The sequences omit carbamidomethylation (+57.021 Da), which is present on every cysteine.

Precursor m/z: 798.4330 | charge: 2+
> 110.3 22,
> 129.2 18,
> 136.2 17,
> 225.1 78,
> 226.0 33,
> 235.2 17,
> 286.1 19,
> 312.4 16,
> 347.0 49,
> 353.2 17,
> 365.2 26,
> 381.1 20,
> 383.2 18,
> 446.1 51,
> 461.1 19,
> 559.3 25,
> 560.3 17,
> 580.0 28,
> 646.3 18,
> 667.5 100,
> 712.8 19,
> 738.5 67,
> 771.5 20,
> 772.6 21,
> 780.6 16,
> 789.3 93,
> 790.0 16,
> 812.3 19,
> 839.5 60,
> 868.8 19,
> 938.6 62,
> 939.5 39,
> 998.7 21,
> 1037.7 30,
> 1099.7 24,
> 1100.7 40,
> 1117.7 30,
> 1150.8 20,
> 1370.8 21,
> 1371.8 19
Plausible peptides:
* CDAVLVVTAPAPVQR [0.99]
PTMs: only the fixed ones | Mass error: +0.8 ppm | Bond coverage: 7 of 14 | Species: Methylorubrum extorquens | Neutral mass: 1594.851 Da | Residues the ladder does not order: C1-A3, P10-R15
Assigned peaks: y2-17 (286.1); b3 (347.0); b4 (446.1); b5 (559.3); y6 (667.5); y7 (738.5); prec-18(2+) (789.3); y8 (839.5); y9 (938.6); y9 13C (939.5); y10 (1037.7); y11 (1150.8)

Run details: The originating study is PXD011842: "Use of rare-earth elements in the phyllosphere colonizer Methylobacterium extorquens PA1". Taxon: Methylorubrum extorquens PA1. Sample conditions: strain: PA1; material: bacterial cells. Protein digestion was performed with trypsin. Spectra were recorded on Orbitrap Fusion using HCD fragmentation. Fragments were measured at unit resolution, so match them within 0.5 m/z.